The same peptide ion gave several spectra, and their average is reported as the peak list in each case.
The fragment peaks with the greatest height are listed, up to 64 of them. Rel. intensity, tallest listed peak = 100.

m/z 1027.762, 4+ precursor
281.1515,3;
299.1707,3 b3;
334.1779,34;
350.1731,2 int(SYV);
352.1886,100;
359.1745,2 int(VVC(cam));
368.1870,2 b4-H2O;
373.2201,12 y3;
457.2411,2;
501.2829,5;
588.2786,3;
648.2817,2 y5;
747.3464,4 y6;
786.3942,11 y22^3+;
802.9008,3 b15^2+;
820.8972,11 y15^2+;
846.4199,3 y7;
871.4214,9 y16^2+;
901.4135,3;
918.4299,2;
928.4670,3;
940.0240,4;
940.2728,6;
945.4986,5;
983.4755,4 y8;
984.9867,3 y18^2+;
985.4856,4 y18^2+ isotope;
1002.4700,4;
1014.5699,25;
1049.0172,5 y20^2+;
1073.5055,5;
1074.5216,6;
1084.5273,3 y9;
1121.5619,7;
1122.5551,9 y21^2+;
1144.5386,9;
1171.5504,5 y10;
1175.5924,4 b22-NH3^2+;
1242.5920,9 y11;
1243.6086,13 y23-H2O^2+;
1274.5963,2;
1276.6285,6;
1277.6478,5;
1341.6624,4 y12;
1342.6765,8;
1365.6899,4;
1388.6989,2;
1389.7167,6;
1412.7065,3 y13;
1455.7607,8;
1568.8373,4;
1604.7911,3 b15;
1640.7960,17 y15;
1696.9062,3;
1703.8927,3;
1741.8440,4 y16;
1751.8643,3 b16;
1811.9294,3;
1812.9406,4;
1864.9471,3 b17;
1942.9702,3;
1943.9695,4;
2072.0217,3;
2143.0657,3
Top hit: ANISDSYVLLRDGEAFLFGANITPMAVASTHVVC(cam)DPTR
Confidence: 99%
Molecular formula: C180H283N49O57S2
Calculated monoisotopic mass: 4107.0194 Da
Explained intensity: 35%
Backbone bonds with an ion: 18 of 37

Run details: The biological source of the sample is Escherichia coli. Acquired with HCD fragmentation.